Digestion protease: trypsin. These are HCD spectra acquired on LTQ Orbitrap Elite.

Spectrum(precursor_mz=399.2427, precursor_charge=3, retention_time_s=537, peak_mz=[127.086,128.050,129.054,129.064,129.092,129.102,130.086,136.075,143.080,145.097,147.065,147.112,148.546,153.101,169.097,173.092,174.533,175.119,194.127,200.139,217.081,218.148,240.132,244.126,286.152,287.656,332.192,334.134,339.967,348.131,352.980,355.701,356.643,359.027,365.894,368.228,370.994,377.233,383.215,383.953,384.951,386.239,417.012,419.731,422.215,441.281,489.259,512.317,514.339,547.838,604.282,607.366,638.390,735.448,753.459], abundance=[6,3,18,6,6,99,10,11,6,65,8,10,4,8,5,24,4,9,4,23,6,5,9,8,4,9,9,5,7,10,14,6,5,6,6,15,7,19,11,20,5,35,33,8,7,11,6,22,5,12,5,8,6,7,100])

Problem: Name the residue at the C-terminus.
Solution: Lysine (K)

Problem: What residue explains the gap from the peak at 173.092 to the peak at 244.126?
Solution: A gap of 71.034 fits alanine (A), residue mass 71.037.

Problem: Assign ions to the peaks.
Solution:
147.11 → y1 +K
218.15 → y2 +A
145.10 → y3^2 +A
386.24 → y4 +P
514.34 → y5 +K
753.46 → y8 +PAA
377.23 → y8^2
441.28 → y9^2 +K
512.32 → y11^2 +AA
547.84 → y12^2 +A
173.09 → b2 +TA
244.13 → b3 +A
129.10 → y1-18
130.09 → y1-17
200.14 → y2-18
368.23 → y4-18
143.08 → internal AA
169.10 → internal PA
240.13 → internal PAA

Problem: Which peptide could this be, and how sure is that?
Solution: TAAAKPAAKPAAK (0.99)

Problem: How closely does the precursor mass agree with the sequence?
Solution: The expected m/z is 399.2434, making the error -1.8 ppm.

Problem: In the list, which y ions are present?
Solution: y1, y2, y3, y4, y5, y8, y9, y11 and y12.

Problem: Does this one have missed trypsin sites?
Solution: There are none.

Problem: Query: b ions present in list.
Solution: b2 and b3.